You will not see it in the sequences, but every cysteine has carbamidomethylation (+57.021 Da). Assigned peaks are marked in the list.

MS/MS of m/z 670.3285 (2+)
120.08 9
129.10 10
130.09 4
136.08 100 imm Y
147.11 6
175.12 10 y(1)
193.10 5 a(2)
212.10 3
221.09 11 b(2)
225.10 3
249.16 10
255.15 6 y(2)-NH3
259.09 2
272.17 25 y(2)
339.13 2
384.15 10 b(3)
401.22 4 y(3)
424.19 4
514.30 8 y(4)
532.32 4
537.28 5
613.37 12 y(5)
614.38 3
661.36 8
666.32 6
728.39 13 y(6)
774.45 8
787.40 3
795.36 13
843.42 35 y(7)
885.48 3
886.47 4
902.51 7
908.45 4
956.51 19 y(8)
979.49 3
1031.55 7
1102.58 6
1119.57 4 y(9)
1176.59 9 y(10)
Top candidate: YGYIDDVIEPR, probability 99%
Mods: none | Molecular formula: C61H90N14O20 | Matched intensity: 66% | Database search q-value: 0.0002 | Order not fixed by the main ion series: none
Probably co-isolated: HSQAIEELAEQLEQTKR, 3+, precursor 670.68. Ions: b(2) 225.10, b(4) 424.19, y(4) 532.32, b(5) 537.28, y(5) 661.36, b(6) 666.32, y(6) 774.45, b(7) 795.36, y(7) 902.51, b(8) 908.45, b(9) 979.49, y(8) 1031.55, y(9) 1102.58

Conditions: The proteins were cleaved with trypsin. Acquisition: HCD on Q Exactive HF.